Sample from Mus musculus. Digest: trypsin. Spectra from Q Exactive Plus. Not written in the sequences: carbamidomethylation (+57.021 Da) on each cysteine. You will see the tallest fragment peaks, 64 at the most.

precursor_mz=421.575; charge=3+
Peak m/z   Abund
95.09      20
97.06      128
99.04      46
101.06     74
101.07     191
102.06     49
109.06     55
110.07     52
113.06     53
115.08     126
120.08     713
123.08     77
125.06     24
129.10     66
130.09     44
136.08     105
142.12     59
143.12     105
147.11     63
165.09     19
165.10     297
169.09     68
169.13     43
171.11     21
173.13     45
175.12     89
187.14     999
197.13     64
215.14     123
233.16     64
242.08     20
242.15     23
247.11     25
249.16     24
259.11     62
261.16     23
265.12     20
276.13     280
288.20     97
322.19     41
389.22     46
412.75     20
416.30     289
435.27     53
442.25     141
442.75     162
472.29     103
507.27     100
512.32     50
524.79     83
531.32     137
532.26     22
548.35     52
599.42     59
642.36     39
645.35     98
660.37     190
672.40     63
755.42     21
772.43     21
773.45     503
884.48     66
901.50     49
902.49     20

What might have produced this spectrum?
TLFQLEDLRK (prob. 99%)

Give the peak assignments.
immonium Q 101.07, immonium E 102.06, immonium F 120.08, y1-H2O 129.10, y1-NH3 130.09, y1 147.11, a2 187.14, b2-H2O 197.13, b2 215.14, internal LF-CO 233.16, internal QL 242.15, internal LF 261.16, internal FQ 276.13, internal LFQ 389.22, y3 416.30, y7-H2O^2+ 442.25, y7-NH3^2+ 442.75, y8^2+ 524.79, y4 531.32, y5-H2O 642.36, y5 660.37, y6 773.45, y7-NH3 884.48, y7 901.50